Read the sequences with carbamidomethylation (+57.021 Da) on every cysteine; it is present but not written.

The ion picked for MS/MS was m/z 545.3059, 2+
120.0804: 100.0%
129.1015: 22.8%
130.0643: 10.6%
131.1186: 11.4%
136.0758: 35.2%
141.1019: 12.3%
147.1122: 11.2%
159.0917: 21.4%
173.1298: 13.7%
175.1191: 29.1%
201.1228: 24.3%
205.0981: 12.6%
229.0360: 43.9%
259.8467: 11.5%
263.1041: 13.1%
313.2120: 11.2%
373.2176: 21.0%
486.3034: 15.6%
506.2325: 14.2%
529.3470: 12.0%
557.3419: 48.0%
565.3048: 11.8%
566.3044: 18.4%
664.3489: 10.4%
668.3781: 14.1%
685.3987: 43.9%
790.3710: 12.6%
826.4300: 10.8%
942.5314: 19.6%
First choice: FGSLQALPTR
Conf.: secure
Explained intensity: 54% | Bonds covered: 7 of 9 | Taxon: Homo sapiens | Neutral mass: 1088.597 Da
Fragment matches:
* 175.1191 = y_1
* 373.2176 = y_3
* 486.3034 = y_4
* 557.3419 = y_5
* 685.3987 = y_6
* 942.5314 = y_9
* 205.0981 = b_2
* 668.3781 = y_6-NH3
* 173.1298 = internal SL-CO
* 201.1228 = internal SL
* 120.0804 = F immonium

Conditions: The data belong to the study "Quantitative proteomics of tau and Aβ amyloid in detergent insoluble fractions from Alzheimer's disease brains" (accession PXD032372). Sample origin: Homo sapiens. Recorded for this sample: material: frontal cortex; clinical group: Alzheimer's disease. Protease for the digest: trypsin. How were the spectra acquired? On Orbitrap Eclipse, using HCD.